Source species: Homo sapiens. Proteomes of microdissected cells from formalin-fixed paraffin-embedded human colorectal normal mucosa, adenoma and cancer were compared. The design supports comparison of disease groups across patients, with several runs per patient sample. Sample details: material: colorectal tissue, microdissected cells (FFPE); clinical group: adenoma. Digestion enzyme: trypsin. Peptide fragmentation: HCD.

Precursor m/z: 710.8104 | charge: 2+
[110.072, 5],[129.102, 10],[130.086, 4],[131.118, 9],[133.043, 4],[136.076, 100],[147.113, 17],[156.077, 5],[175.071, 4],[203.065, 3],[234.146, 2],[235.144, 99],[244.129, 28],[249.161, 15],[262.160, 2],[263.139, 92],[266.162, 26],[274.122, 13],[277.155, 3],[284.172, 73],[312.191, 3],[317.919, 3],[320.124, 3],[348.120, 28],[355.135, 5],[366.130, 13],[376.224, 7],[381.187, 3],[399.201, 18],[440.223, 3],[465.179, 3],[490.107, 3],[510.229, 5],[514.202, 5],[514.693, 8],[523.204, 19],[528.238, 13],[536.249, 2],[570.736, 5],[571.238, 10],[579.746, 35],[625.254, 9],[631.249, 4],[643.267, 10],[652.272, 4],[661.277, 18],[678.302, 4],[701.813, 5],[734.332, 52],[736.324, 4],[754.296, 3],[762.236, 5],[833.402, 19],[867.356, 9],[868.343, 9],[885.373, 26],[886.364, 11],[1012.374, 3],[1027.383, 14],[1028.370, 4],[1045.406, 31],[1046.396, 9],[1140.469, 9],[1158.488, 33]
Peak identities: y1 147.11, y2 284.17, y3 399.20, y4 528.24, y5 643.27, y7 885.37, y8 1045.41, y8++ 523.20, y9 1158.49, y9++ 579.75, y10++ 661.28, b2 263.14, b3 376.22, b4 536.25, y1-H2O 129.10, y1-NH3 130.09, y2-H2O 266.16, y3-H2O 381.19, y4-H2O 510.23, y5-H2O 625.25, y6-NH3 754.30, y7-H2O 867.36, y7-NH3 868.34, y8-H2O 1027.38, y8-NH3 1028.37, y8-H2O++ 514.20, y8-NH3++ 514.69, y9-H2O 1140.47, y9-H2O++ 570.74, y9-NH3++ 571.24, y10-H2O++ 652.27, a2 235.14, p-H2O++ 701.81, internal-YL-CO 249.16, internal-LC(cam) 274.12, internal-YL 277.16, H immonium 110.07, C(cam) immonium 133.04, Y immonium 136.08
Proposed peptide: VYLC(cam)NQDEN(deam)HK
Confidence: very high, 99%
Next best: none in contention
Chemical formula: C59H89N17O22S | Calculated mass: 1419.6089 Da | Precursor error: -1.9 ppm | Share of listed intensity explained: 77% | Protein's organism: Homo sapiens | Neutral mass: 1419.606 Da